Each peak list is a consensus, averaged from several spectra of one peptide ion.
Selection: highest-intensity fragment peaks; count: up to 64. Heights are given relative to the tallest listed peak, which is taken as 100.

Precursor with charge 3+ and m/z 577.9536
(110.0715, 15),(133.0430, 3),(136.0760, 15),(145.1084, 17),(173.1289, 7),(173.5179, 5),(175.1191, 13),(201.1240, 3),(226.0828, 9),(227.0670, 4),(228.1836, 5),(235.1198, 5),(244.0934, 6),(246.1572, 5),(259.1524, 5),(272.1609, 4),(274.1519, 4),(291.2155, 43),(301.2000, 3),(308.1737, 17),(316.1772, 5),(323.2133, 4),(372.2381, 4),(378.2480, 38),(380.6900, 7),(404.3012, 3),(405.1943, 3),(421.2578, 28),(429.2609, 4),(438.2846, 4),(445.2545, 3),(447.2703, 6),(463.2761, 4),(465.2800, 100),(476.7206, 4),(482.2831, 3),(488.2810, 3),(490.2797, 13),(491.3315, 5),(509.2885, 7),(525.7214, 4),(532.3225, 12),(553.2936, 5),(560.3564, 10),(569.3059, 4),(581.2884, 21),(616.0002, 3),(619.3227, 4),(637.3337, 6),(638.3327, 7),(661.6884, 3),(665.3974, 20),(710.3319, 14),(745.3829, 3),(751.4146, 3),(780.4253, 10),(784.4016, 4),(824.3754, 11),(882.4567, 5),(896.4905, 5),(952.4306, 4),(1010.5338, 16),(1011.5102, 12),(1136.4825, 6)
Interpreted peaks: y(1) +K[+144.1021] (291.2155), y(2) +S (378.2480), y(3) +S (465.2800), y(5) +SI (665.3974), y(6) +D (780.4253), b(1) +[+144.1021]-Y (308.1737), b(2) +I (421.2578), b(3) +C[+57.0215] (581.2884), b(4) +E (710.3319), b(5) +N (824.3754), b(6) +Q (952.4306), y(3)-H2O (447.2703), y(4)-H2O (560.3564), b(8)-H2O (1136.4825), a(3) (553.2936), int(SI-CO) (173.1289), int(SI) (201.1240), int(EN-H2O) (226.0828), int(EN) (244.0934), imm C(cam) (133.0430), imm Y (136.0760), cleaved tag (145.1084)
Suggested sequence: [+144.1021]-YIC[+57.0215]ENQDSISSK[+144.1021] (confidence 99%)
Molecular formula: C67[13C]6H118N18[15N]2O26S
Share of listed intensity explained: 63%

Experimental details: In terms of species, the sample is from Plasmodium falciparum. Method used for fragmentation: HCD.